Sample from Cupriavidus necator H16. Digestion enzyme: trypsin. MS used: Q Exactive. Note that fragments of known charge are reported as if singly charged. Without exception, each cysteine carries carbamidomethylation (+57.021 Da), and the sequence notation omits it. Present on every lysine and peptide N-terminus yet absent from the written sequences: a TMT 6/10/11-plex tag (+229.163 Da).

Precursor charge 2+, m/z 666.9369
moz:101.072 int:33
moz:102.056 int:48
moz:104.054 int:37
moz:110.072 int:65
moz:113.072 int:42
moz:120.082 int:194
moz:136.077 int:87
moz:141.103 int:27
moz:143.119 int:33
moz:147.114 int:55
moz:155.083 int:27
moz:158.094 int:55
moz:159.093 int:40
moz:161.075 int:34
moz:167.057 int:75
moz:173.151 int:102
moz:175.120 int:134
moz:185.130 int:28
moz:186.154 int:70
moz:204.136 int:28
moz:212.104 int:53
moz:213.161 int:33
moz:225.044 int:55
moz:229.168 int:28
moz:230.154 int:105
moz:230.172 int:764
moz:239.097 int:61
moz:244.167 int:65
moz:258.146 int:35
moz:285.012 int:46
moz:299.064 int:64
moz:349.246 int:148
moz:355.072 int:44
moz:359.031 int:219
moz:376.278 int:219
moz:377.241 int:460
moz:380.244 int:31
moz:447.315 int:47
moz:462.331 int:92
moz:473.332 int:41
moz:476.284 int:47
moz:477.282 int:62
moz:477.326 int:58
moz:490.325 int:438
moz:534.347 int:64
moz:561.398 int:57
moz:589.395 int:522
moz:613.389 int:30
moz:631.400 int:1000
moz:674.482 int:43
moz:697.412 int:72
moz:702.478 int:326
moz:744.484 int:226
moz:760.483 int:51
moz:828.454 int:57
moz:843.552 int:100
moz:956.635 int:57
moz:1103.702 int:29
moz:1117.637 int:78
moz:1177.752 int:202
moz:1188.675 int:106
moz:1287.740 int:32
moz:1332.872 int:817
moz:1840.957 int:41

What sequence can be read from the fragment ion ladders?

For precursor m/z 666.9369 and charge 2+: neutral mass 1331.859 Da.

y-ion series, C-terminus onward, starting at 19.018 (water plus a proton):
y1 376.278: +357.260 = K(+229.16)
y2 477.326: +101.048 = T
y3 534.347: +57.021 = G
y4 631.400: +97.053 = P
y5 744.484: +113.084 = L/I
y6 843.552: +99.068 = V
y7 956.635: +113.083 = L/I
The whole peptide (MH+) lies 376.23 above the last y ion, matching F with the terminal +229.16

b series, N-terminal end first, starting from the mass of a proton (1.007):
b1 377.241: +376.234 = F with the terminal +229.16
b2 490.325: +113.084 = L/I
b3 589.395: +99.070 = V
b4 702.478: +113.083 = L/I

The peptide assignment is FIVLPGTK, for which the calculated mass is 1331.858 Da. These steps cannot tell L from I.

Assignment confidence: 99%
Fragment ions:
120.082,imm F
155.083,int. PG
213.161,int. IV
230.172,cleaved tag
349.246,a1
376.278,y1
377.241,b1
462.331,a2
477.326,y2
490.325,b2
534.347,y3
561.398,a3
589.395,b3
613.389,y4-H2O
631.400,y4
674.482,a4
702.478,b4
744.484,y5
843.552,y6
956.635,y7
1332.872,precursor